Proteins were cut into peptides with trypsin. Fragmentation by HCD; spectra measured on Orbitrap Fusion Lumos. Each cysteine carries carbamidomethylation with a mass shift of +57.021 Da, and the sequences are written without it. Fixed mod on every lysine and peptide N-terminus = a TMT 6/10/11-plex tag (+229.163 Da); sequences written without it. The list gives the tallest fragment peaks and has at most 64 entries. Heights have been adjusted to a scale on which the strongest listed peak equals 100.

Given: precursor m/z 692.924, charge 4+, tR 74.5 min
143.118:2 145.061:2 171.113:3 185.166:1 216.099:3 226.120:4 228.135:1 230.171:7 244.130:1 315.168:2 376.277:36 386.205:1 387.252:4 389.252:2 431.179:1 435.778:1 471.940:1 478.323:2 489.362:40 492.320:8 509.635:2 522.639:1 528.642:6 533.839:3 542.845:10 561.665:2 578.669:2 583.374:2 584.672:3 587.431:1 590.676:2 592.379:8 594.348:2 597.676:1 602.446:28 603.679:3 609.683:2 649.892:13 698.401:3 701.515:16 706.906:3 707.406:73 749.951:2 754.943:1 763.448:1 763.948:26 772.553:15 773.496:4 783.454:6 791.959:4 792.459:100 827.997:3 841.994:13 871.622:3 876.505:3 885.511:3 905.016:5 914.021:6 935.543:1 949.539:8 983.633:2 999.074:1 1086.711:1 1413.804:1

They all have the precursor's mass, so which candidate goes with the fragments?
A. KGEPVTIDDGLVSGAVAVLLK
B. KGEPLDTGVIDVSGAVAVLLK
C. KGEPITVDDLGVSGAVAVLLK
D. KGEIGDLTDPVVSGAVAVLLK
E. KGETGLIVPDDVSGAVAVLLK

C

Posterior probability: 99%
Peak assignments: {"b11 2+": 792.459, "b9 2+": 707.406, "y2": 489.362, "y1": 376.277, "y3": 602.446, "b10 2+": 763.948, "y4": 701.515, "y5": 772.553, "b12 2+": 841.994, "b8 2+": 649.892, "b6 2+": 542.845, "b5 2+": 492.320, "b15 2+": 949.539, "b7 2+": 592.379, "whole tag": 230.171, "b14 2+": 914.021, "b11-H2O 2+": 783.454, "b14-H2O 2+": 905.016, "int(GVS-H2O)": 226.120, "b3": 773.496, "b3 2+": 387.252, "y6": 871.622, "b13 2+": 885.511, "b6-H2O 2+": 533.839, "int(LG)": 171.113, "int(SGA)": 216.099, "b13-H2O 2+": 876.505, "b9-H2O 2+": 698.401, "b5": 983.633, "int(LG-CO)": 143.118, "int(SG)": 145.061, "b7-H2O 2+": 583.374, "int(VSGA)": 315.168, "b9": 1413.804, "int(GVS)": 244.130, "b16 2+": 999.074, "b10-H2O 2+": 754.943, "int(GAV)": 228.135, "y9": 1086.711, "b1": 587.431, "b4 2+": 435.778, "int(TVDD)": 431.179}